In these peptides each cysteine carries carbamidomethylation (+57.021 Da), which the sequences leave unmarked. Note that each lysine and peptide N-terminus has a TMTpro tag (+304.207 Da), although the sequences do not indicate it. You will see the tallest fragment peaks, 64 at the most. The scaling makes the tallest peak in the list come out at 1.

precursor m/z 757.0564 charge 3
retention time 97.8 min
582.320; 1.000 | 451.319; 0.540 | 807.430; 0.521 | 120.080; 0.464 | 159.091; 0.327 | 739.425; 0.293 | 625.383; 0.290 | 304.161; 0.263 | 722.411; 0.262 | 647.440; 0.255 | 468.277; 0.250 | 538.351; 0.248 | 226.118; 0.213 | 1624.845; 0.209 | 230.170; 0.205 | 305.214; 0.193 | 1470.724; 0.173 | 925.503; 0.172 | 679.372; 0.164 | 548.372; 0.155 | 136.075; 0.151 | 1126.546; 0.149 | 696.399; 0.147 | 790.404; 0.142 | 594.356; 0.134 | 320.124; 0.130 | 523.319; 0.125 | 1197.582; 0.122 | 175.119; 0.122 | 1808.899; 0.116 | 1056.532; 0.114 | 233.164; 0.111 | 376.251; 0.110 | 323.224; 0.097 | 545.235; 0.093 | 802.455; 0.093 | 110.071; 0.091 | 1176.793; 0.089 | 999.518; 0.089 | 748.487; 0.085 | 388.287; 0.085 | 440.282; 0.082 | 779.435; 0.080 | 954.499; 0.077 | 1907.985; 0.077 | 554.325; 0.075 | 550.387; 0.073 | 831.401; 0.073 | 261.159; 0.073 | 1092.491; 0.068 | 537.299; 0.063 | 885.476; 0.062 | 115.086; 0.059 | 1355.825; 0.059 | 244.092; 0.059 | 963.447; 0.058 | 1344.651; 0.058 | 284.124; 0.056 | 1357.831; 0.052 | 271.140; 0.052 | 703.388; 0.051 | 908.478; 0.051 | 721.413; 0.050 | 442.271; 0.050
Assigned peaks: y1 (451.319), y2 (538.351), y3 (625.383), y4 (739.425), y5 (925.503), b1 (468.277), b2 (582.320), b3 (679.372), b4 (807.430), b5 (954.499), b7 (1126.546), b8 (1197.582), b9 (1344.651), y4-H2O (721.413), y5-NH3 (908.478), b4-NH3 (790.404), a1 (440.282), a2 (554.325), a4 (779.435), internal-PQ (226.118), internal-GDA (244.092), internal-FGD (320.124), internal-PQFGD (545.235), Imm-F (120.080), Imm-Y (136.075), Imm-W (159.091), tag ion (305.214)
Assignment: YNPQFGDAFWNSSK (99%)
Molecular formula: C93[13C]14H151N21[15N]4O29 | Monoisotopic mass: 2268.1461 Da | Share of listed intensity explained: 60% | Protein match: Glycerol-3-phosphate acyltransferase 3 (Gpat3, Q8C0N2) | Species: Mus musculus | Order not shown by the fragments: G6-D7

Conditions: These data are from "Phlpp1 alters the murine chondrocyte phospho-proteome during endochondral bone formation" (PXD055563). Sample organism: Mus musculus. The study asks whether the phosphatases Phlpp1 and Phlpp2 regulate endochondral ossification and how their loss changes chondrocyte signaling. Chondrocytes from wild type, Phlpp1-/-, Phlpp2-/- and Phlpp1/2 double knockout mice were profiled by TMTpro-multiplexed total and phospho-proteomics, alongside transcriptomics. The sample: material: chondrocytes; extract: total protein (unenriched); fraction: 01. Proteins were subjected to digestion with trypsin. The instrument was Orbitrap Fusion Lumos.